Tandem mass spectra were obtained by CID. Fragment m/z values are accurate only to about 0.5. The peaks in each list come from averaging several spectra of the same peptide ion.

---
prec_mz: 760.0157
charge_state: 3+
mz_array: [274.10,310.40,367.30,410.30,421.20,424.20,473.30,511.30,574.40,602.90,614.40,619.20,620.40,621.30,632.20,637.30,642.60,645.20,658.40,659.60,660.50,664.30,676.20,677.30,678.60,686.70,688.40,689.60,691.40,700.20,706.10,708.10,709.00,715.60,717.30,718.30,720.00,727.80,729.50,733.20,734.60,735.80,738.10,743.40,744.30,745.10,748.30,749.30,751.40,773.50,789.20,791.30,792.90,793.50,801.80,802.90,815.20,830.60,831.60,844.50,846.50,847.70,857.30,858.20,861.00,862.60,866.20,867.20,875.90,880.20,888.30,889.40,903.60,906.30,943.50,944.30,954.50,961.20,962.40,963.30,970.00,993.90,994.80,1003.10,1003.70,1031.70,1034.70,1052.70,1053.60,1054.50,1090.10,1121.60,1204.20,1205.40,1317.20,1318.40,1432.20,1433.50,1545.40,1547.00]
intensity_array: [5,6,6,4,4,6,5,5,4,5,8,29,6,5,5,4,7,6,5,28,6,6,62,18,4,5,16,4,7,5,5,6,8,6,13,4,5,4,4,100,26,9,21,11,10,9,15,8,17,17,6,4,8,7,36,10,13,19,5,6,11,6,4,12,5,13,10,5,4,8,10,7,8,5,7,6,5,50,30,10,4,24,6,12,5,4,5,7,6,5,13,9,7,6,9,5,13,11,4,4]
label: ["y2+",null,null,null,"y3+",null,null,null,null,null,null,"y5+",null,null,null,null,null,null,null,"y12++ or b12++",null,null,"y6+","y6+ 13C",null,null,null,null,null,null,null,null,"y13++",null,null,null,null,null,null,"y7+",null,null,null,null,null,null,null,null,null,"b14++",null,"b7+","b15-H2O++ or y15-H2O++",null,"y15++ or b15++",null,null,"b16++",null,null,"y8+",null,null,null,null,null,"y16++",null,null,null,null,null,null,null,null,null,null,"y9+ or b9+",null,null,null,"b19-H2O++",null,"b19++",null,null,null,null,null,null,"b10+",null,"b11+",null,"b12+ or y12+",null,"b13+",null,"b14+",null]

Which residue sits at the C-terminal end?
Arginine, written R.

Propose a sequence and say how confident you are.
EGC(+57.02)SLEDAVENIDIGGPTM(+15.99)VR
Est. probability: 99%